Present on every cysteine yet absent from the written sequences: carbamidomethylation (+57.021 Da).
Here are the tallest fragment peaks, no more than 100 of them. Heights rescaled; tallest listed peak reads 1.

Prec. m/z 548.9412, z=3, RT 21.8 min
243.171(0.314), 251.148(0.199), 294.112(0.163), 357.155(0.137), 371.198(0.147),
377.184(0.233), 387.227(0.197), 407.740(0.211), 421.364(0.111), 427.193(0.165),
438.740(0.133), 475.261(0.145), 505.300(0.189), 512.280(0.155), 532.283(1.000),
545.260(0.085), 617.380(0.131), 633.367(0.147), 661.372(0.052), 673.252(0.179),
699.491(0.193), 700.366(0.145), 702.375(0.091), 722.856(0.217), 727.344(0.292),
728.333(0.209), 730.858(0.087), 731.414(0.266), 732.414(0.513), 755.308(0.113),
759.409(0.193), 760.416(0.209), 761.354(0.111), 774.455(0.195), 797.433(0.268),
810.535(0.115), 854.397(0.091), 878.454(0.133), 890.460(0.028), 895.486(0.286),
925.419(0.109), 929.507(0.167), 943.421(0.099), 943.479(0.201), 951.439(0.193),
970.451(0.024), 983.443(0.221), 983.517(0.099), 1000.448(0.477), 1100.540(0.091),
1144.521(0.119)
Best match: GGSASGGAGGGGLGGLGGGVSR (probable)
Mods: none | Monoisotopic mass: 1643.7976 Da | Backbone bonds with an ion: 6 of 21 | Source protein: Uncharacterized protein (CHLRE_09g411300v5, A0A2K3DFL2) | Measured neutral mass: 1643.802 Da | Residues whose order the peaks leave open: G1-G11, G12-L13, G18-R22
Peak labels: y5+ (475.26) | y6+ +G (532.28) | y9+ +GGL (759.41) | y11+ +GL (929.51) | b14+ (943.42) | b15+ +G (1000.45) | b12-H2O+ (755.31) | b14-H2O+ (925.42)

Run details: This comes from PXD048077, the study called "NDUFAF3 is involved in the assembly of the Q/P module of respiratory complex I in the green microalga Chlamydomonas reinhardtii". Sampled organism(s): Chlamydomonas reinhardtii. Experimental condition: material: purified mitochondria; extract: immunoprecipitation eluate. For digestion, trypsin was used. Instrument: Q Exactive.